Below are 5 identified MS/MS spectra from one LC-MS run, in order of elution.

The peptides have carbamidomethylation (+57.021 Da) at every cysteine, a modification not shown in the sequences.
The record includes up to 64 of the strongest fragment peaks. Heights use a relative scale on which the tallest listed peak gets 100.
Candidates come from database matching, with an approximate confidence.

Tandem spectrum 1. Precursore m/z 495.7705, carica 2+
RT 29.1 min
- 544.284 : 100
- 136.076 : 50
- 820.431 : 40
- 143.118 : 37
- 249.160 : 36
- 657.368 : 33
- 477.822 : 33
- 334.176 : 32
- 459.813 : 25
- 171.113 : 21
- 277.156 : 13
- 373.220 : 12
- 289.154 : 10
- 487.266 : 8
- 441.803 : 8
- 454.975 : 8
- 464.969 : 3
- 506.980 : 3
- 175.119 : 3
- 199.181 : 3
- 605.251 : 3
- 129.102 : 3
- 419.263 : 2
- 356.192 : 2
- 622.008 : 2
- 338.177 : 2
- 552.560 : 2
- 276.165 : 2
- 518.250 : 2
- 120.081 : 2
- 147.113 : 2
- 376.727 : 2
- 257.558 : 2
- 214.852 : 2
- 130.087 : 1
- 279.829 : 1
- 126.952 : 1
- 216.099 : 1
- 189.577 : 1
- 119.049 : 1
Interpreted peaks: 136.076 (imm(Y)); 143.118 (a2); 171.113 (b2); 175.119 (y1); 249.160 (int YI-CO); 276.165 (y2); 277.156 (int YI); 334.176 (b3); 356.192 (y3-NH3); 373.220 (y3); 487.266 (y4); 544.284 (y5); 657.368 (y6); 820.431 (y7)
Sequences that fit:
#1 AVYIGNPTR [99%]
Calculated monoisotopic mass: 989.5294 Da

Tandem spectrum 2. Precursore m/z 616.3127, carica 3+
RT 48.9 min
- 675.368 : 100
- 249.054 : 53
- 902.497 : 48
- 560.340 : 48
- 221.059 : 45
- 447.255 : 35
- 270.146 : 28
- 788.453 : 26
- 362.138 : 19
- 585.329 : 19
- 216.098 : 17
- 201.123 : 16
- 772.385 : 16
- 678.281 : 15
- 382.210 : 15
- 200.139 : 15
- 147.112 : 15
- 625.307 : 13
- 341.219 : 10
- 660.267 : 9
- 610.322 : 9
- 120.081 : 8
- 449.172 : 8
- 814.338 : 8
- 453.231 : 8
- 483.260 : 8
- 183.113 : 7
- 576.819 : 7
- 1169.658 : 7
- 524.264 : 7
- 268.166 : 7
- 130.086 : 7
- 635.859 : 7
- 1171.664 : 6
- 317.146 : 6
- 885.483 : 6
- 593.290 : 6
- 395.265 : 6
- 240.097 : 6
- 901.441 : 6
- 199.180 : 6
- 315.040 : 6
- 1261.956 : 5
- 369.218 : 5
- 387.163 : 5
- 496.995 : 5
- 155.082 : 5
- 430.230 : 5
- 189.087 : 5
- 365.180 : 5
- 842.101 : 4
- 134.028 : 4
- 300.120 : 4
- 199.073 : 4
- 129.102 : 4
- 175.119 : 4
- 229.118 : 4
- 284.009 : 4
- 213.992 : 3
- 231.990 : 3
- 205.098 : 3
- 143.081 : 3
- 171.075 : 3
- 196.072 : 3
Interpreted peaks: 129.102 (y1-H2O); 130.086 (y1-NH3); 147.112 (y1); 155.082 (int PG); 183.113 (int IS-H2O); 201.123 (int IS); 229.118 (int LD); 268.166 (int PGI); 341.219 (int INL); 382.210 (int PGIN); 430.230 (y5-NH3); 447.255 (y5); 560.340 (y6); 576.819 (y12-NH3 2+); 585.329 (y12 2+); 610.322 (int PGINLD); 635.859 (y13 2+); 660.267 (b6-H2O); 675.368 (y7); 678.281 (b6); 788.453 (y8); 814.338 (b8-H2O); 885.483 (y9-NH3); 902.497 (y9); 1169.658 (y12)
Sequences that fit:
#1 SCISQ[Deamidated]TPGINLDLGSGVK [85%]
Calculated monoisotopic mass: 1845.9142 Da

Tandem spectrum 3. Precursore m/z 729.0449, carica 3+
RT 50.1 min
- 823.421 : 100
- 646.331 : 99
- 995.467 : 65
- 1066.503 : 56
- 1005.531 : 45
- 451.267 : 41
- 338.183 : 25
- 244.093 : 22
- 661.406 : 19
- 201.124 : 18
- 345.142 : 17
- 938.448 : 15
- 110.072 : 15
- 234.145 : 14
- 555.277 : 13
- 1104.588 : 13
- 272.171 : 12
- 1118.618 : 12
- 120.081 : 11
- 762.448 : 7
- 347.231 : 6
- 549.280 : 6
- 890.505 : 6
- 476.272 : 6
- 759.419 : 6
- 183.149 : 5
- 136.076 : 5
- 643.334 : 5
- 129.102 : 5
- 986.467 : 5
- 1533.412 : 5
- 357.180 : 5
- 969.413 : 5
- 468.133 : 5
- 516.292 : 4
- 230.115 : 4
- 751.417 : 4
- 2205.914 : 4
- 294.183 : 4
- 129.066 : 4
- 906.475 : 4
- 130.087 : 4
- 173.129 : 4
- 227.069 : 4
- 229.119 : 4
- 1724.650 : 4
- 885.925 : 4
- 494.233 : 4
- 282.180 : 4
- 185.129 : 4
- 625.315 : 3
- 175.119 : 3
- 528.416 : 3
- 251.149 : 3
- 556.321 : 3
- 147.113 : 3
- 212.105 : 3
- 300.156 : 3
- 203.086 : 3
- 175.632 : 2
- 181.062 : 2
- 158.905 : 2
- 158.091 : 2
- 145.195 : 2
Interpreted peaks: 110.072 (imm(H)); 129.066 (int AG); 129.102 (y1-H2O); 130.087 (y1-NH3); 136.076 (imm(Y)); 147.113 (y1); 173.129 (a2); 185.129 (int IA); 201.124 (b2); 212.105 (int TQ-H2O); 229.119 (int DI); 230.115 (int TQ); 234.145 (y2); 244.093 (int QD); 251.149 (int LH); 300.156 (int DIA); 338.183 (b3); 345.142 (int TQD); 347.231 (y3); 357.180 (int QDI); 451.267 (b4); 476.272 (y4); 555.277 (int PLTQD); 661.406 (b6); 762.448 (b7); 823.421 (y7); 890.505 (b8); 938.448 (y8); 995.467 (y9); 1005.531 (b9); 1066.503 (y10); 1118.618 (b10)
Sequences that fit:
#1 SLHIPLTQDIAGDPSYEISK at M+1 [90%]
Calculated monoisotopic mass: 2183.1110 Da

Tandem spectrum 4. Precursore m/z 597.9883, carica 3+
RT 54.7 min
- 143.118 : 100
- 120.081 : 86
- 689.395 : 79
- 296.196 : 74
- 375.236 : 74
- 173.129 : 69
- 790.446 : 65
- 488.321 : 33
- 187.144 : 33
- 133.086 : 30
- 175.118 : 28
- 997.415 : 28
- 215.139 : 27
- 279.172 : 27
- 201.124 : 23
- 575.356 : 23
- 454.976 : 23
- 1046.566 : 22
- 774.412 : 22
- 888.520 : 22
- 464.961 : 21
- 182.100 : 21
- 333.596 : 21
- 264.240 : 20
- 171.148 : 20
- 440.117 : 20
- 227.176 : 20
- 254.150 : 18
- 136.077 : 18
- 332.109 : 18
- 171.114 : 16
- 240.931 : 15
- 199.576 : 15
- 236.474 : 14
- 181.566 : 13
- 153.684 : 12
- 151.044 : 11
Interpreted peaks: 173.129 (a2); 175.118 (y1); 187.144 (int TI-CO); 201.124 (b2); 215.139 (int TI); 227.176 (int II); 279.172 (y5-H2O 2+); 296.196 (b3-H2O); 332.109 (int TDD); 375.236 (y3); 488.321 (y4); 575.356 (y5); 689.395 (y6); 790.446 (y7)
Sequences that fit:
#1 VTIITDDMLTNSITVR [90%]
Calculated monoisotopic mass: 1790.9448 Da

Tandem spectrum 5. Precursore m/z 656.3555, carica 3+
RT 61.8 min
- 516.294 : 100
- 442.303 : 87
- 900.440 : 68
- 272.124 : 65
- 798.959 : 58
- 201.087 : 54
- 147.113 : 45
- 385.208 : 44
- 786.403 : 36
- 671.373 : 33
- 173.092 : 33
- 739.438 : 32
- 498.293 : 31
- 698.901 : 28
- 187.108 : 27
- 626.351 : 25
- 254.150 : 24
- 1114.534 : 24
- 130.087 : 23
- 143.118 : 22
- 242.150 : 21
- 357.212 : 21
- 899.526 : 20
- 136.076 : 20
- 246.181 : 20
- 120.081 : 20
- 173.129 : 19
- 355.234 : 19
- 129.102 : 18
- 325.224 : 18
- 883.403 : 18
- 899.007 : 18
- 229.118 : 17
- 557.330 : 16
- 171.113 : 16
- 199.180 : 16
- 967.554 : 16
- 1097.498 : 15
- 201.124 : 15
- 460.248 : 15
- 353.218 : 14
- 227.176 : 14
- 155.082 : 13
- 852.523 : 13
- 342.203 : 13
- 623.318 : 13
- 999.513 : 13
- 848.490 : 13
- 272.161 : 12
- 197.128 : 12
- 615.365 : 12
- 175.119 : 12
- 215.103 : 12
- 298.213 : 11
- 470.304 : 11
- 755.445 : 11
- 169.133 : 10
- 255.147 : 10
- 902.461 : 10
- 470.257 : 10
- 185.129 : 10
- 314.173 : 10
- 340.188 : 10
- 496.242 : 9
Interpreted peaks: 129.102 (y1-H2O); 130.087 (y1-NH3); 147.113 (y1); 169.133 (int PV-CO); 173.092 (a2); 173.129 (y3 2+); 185.129 (int AL); 187.108 (int DV-CO); 197.128 (int PV); 199.180 (int LI-CO); 201.087 (b2); 201.124 (int LD-CO); 215.103 (int DV); 227.176 (int LI); 229.118 (int LD); 242.150 (int IQ); 246.181 (y2); 272.124 (b3); 298.213 (int ALI); 314.173 (int EAL); 342.203 (int LLD); 355.234 (int LIQ); 357.212 (a4); 385.208 (b4); 442.303 (y4); 498.293 (b5); 557.330 (y5); 626.351 (b6); 671.373 (y6); 739.438 (b7); 786.403 (y7); 852.523 (b8); 900.440 (y8); 967.554 (b9); 999.513 (y9); 1114.534 (y10)
Sequences that fit:
#1 AEALIQLLDVNDNDPVVK at M+1 [90%]
Calculated monoisotopic mass: 1965.0419 Da

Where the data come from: The sample was obtained from Homo sapiens. Proteins were digested with trypsin. The experiment used HCD for fragmentation.